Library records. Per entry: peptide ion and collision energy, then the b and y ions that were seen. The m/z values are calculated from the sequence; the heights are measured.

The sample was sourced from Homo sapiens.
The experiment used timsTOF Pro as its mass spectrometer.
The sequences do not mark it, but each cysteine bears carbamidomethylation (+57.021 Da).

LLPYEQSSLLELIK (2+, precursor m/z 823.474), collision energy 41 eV
227.175 58 b2
260.197 86 y2
324.228 39 b3
373.281 45 y3
487.292 41 b4
502.324 100 y4
615.408 45 y5
616.334 73 b5
728.492 21 y6
744.393 28 b6
815.524 61 y7
831.425 32 b7
902.556 45 y8
918.457 38 b8
1030.614 40 y9
1031.541 43 b9
1159.657 35 y10
1273.667 21 b11
1322.720 31 y11
1386.751 18 b12
1419.773 39 y12

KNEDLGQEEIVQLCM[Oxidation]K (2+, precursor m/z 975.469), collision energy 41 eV
454.179 100 y3
487.215 91 b4
567.263 69 y4
695.321 80 y5
785.379 36 b7
794.390 75 y6
907.474 64 y7
914.421 38 b8
1255.616 52 b11
1293.618 59 y10

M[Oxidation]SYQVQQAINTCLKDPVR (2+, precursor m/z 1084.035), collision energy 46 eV
274.187 38 y2
371.240 100 y3
398.138 17 b3
486.267 67 y4
526.197 36 b4
625.265 36 b5
727.446 32 y6
881.382 24 b7
952.419 69 b8
988.524 9 y8
1065.503 21 b9
1102.567 31 y9
1215.651 25 y10
1286.688 33 y11
1542.806 11 y13
1681.804 15 b14

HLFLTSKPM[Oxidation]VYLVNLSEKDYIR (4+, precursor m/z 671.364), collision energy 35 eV
251.150 100 b2
288.203 26 y2
347.698 54 y5²⁺
398.219 38 b3
412.219 31 y6²⁺
451.266 56 y3
455.735 30 y7²⁺
462.769 21 b8²⁺
511.303 24 b4
512.277 37 y8²⁺
536.286 35 b9²⁺
566.293 74 y4
569.299 35 y9²⁺
585.821 23 b10²⁺
612.350 26 b5
667.352 35 b11²⁺
694.388 55 y5
699.382 35 b6
723.894 23 b12²⁺
773.429 5 b13²⁺
806.441 35 y13²⁺
823.431 29 y6
827.477 11 b7
910.463 58 y7
928.485 32 y15²⁺
930.508 32 b16²⁺
1023.547 35 y8
1036.048 23 y17²⁺
1071.566 15 b9
1086.572 22 y18²⁺
1137.590 18 y9
1216.648 17 y20²⁺
1236.658 29 y10
1349.742 10 y11

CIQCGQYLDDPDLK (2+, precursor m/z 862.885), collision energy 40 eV
260.197 35 y2
274.122 59 b2
375.224 21 y3
402.181 94 b3
472.277 84 y4
562.211 27 b4
587.304 100 y5
619.233 21 b5
702.330 66 y6
747.291 35 b6
815.415 45 y7
910.355 27 b7
978.478 45 y8
1023.439 23 b8
1106.536 6 y9
1138.466 33 b9
1163.558 26 y10
1253.493 19 b10
1323.589 28 y11
1451.647 11 y12
1578.656 11 b13

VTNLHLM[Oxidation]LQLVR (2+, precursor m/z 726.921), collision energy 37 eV
315.166 26 b3
428.250 77 b4
515.330 65 y4
565.309 58 b5
628.414 53 y5
678.393 60 b6
775.449 35 y6
825.429 100 b7
888.534 38 y7
1025.592 12 y8
1066.571 63 b9
1179.655 26 b10
1278.724 40 b11

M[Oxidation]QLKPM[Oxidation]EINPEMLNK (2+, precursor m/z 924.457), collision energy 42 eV
261.156 53 y2
276.101 97 b2
374.240 70 y3
389.185 100 b3
505.280 67 y4
517.280 94 b4
614.333 63 b5
634.323 53 y5
731.376 93 y6
761.368 25 b6
845.419 27 y7
890.411 71 b7
1003.495 44 b8
1117.538 34 b9
1331.633 37 y11
1459.728 60 y12
1474.674 25 b12
1587.758 61 b13

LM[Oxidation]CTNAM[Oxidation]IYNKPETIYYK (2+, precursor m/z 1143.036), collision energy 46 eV
310.176 52 y2
421.157 93 b3
473.239 100 y3
687.371 69 y5
854.320 49 b7
1372.606 15 b11

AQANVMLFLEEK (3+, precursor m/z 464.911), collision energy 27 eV
333.179 23 y5²⁺
389.721 13 y6²⁺
455.241 16 y7²⁺
518.282 20 y4
615.292 100 b6
665.350 25 y5
728.376 35 b7
778.435 23 y6
875.444 13 b8

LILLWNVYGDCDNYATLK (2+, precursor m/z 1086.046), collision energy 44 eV
227.175 43 b2
340.259 100 b3
361.245 15 y3
432.282 77 y4
453.344 48 b4
595.345 26 y5
639.423 83 b5
709.388 42 y6
753.466 18 b6
824.415 16 y7
852.534 64 b7
984.445 57 y8
1015.598 59 b8
1072.619 38 b9
1099.472 36 y9
1156.494 70 y10
1319.557 32 y11
1532.669 21 y13